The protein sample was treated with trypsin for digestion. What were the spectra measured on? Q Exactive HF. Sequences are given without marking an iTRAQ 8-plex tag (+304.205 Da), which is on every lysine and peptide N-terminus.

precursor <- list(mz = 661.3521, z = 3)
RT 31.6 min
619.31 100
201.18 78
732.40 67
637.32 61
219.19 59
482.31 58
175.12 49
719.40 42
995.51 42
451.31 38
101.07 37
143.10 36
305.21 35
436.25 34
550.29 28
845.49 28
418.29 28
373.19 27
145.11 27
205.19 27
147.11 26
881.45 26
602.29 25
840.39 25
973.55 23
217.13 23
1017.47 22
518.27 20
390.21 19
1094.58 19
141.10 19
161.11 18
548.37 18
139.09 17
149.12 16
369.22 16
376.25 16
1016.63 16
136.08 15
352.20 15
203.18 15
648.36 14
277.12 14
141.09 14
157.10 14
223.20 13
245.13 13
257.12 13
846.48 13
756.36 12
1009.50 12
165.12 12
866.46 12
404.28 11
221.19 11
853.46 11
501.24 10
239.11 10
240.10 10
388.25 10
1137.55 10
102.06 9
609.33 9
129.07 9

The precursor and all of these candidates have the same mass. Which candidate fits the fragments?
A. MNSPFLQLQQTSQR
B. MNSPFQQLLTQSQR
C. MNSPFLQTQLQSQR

Option B. Counting the matched b and y ions gives 7 for A, 13 for B and 7 for C.

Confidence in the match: 99%
Ions assigned: Q immonium at 101.07, y1+ at 175.12, intact tag at 305.21, y3-NH3+ at 373.19, y3+ at 390.21, b1+ at 436.25, y4-NH3+ at 501.24, y4+ at 518.27, b2+ at 550.29, y5-NH3+ at 602.29, a3+ at 609.33, y5+ at 619.31, b3+ at 637.32, y6+ at 732.40, y7+ at 845.49, a5+ at 853.46, b5+ at 881.45, y8+ at 973.55, b6+ at 1009.50, b7+ at 1137.55